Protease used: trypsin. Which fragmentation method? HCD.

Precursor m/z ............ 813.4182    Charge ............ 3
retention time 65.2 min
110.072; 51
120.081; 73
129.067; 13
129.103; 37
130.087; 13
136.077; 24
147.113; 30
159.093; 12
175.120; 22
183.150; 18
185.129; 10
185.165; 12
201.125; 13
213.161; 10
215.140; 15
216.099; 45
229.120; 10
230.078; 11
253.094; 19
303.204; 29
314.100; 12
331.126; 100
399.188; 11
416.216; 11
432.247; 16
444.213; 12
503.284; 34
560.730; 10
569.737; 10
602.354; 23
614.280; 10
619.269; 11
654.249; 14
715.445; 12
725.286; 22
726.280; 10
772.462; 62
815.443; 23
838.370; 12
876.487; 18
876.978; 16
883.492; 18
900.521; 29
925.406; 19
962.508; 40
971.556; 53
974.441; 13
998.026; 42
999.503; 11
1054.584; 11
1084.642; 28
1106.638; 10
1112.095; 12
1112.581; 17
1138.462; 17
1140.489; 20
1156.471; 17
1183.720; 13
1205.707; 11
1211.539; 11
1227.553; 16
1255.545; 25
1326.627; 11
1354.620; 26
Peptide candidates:
1. TNDLAGDGTTTSVVLAQGLVAEGVK with a sodium ion in place of a proton (+21.982 Da); the site is not settled (0.90)
Measured neutral mass: 2437.233 Da
Assigned peaks: int(AG) at 129.067 | y1-H2O at 129.103 | y1-NH3 at 130.087 | y1 at 147.113 | int(LA) at 185.129 | int(VL-CO) at 185.165 | int(DL-CO) at 201.125 | int(VL) at 213.161 | b2 at 216.099 | int(DL) at 229.120 | int(ND) at 230.078 | y3 at 303.204 | b3-NH3 at 314.100 | b3 at 331.126 | a4 at 416.216 | y4 at 432.247 | b4 at 444.213 | y5 at 503.284 | y6 at 602.354 | y7 at 715.445 | y8 at 772.462 | y9-NH3 at 883.492 | y9 at 900.521 | y20++ at 962.508 | y10 at 971.556 | y21++ at 998.026 | y11 at 1084.642 | b12-H2O at 1138.462 | b12 at 1156.471 | y12 at 1183.720 | a13 at 1227.553 | b13 at 1255.545 | a14 at 1326.627 | b14 at 1354.620